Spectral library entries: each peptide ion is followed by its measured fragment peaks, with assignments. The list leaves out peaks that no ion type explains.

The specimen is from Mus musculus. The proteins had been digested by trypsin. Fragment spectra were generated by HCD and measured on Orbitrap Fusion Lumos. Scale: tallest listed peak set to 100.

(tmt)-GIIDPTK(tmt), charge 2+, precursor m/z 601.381
(230.170,26) "tag ion",(259.197,2) "a1",(287.191,14) "b1",(372.281,17) "a2",(376.275,17) "y1"
(400.276,24) "b2",(477.323,5) "y2",(485.365,4) "a3",(513.360,13) "b3",(556.365,3) "y3-H2O"
(574.376,100) "y3",(592.377,2) "prec-H2O++",(628.386,87) "b4",(671.393,1) "y4-H2O",(689.403,11) "y4"
(725.438,1) "b5",(802.487,6) "y5",(826.487,2) "b6",(915.571,2) "y6"
Certainty: 99%

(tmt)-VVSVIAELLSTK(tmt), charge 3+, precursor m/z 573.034
(173.092,3) "int AE-CO",(185.128,2) "int IA",(199.180,2) "int LL-CO",(201.087,21) "int AE",(201.123,2) "int LS"
(215.138,3) "int EL-CO",(227.175,2) "int LL",(230.170,23) "tag ion",(243.133,3) "int EL",(301.243,5) "a1"
(314.171,4) "int IAE",(329.238,9) "b1",(376.275,39) "y1",(428.306,11) "b2",(459.312,6) "y2-H2O"
(477.323,50) "y2",(497.328,6) "b3-H2O",(515.339,23) "b3",(546.344,7) "y3-H2O",(564.355,94) "y3"
(586.411,6) "a4",(596.396,17) "b4-H2O",(614.406,100) "b4",(659.430,4) "y4-H2O",(677.438,41) "y4"
(699.496,4) "a5",(727.490,75) "b5",(790.525,8) "y5",(798.528,53) "b6",(899.573,9) "a7"
(919.560,2) "y6",(927.570,74) "b7",(1040.652,6) "b8"
Certainty: 99%

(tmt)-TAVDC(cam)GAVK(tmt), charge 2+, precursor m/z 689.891
(230.170,100) "tag ion",(303.222,7) "a1",(331.217,25) "b1",(376.275,38) "y1",(402.254,18) "b2"
(473.329,7) "a3",(475.342,8) "y2",(501.322,10) "b3",(546.382,6) "y3",(616.350,22) "b4"
(763.432,16) "y5",(776.379,8) "b5",(833.401,15) "b6",(876.444,5) "a7",(878.459,11) "y6"
(904.438,18) "b7",(975.512,5) "a8",(977.524,6) "y7",(1003.501,10) "b8"
Certainty: 99%

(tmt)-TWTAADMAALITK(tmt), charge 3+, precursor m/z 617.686
(104.053,3) "imm M",(157.133,1) "int AL-CO",(185.128,1) "int AL",(187.071,3) "int AD",(203.085,1) "int MA"
(215.139,2) "int IT",(230.170,15) "tag ion",(247.075,2) "int DM",(258.108,4) "int AAD",(286.702,1) "y3-H2O++"
(318.112,2) "int ADM",(331.217,4) "b1",(359.156,1) "int TAAD",(376.275,29) "y1",(459.313,2) "y2-H2O"
(477.323,59) "y2",(517.296,5) "b2",(572.398,2) "y3-H2O",(590.407,34) "y3",(600.334,4) "b3-H2O"
(671.372,2) "b4-H2O",(689.381,15) "b4",(703.490,11) "y4",(760.419,8) "b5",(774.528,7) "y5"
(845.563,2) "y6",(857.432,1) "b6-H2O",(875.445,100) "b6",(978.491,1) "a7",(1006.486,15) "b7"
(1049.527,2) "a8",(1077.523,13) "b8",(1120.565,1) "a9",(1148.560,15) "b9"
Certainty: 99%

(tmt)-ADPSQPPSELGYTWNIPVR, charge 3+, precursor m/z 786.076
(136.076,4) "imm Y",(159.092,6) "imm W",(167.081,4) "int PS-H2O",(169.133,5) "int PV-CO",(175.119,15) "y1"
(185.092,6) "int PS",(195.113,4) "int PP",(197.128,5) "int PV",(230.170,19) "tag ion",(264.134,4) "int PPS-H2O"
(273.212,5) "a1",(282.144,8) "int PPS",(288.134,3) "int TW",(296.124,8) "int PSE-H2O",(301.129,5) "int WN"
(301.207,10) "b1",(314.134,11) "int PSE",(354.213,15) "y3-NH3",(371.240,31) "y3",(402.177,4) "int TWN"
(411.187,21) "int PPSE",(416.234,100) "b2",(484.323,6) "y4",(513.286,8) "b3",(524.271,6) "int PPSEL"
(572.323,13) "a4",(581.338,3) "y5-NH3",(582.308,20) "b4-H2O",(598.367,11) "y5",(600.318,23) "b4"
(700.382,37) "a5",(710.366,10) "b5-H2O",(728.377,62) "b5",(784.445,12) "y6",(814.926,4) "y14++"
(815.425,6) "y14++ isotope",(885.493,17) "y7",(1048.555,11) "y8",(1105.578,35) "y9",(1138.554,3) "b9"
(1218.662,11) "y10",(1219.665,13) "y10 isotope",(1347.704,5) "y11",(1348.706,5) "y11 isotope",(1434.734,8) "y12"
(1435.739,10) "y12 isotope",(1531.789,9) "y13",(1532.793,12) "y13 isotope"
Certainty: 99%

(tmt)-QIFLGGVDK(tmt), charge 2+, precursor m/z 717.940
(230.170,87) "tag ion",(233.164,4) "int IF-CO",(261.159,4) "int IF",(329.145,1) "int GGVD",(330.234,35) "a1"
(358.228,100) "b1",(359.249,1) "y1-NH3",(375.202,1) "int FLGG",(376.275,70) "y1",(443.318,18) "a2"
(471.312,57) "b2",(474.273,3) "y2-NH3",(491.302,19) "y2",(590.388,13) "a3",(601.355,2) "b3-NH3"
(618.380,56) "b3",(647.392,14) "y4",(686.404,1) "y5-H2O",(703.470,7) "a4",(704.413,51) "y5"
(709.426,5) "prec-NH3++",(731.465,25) "b4",(788.486,12) "b5",(817.497,29) "y6",(845.507,16) "b6"
(916.582,5) "a7",(944.575,8) "b7",(946.558,2) "y7-H2O",(964.566,35) "y7",(1042.572,2) "b8-NH3"
(1059.601,18) "b8",(1077.653,21) "y8"
Certainty: 99%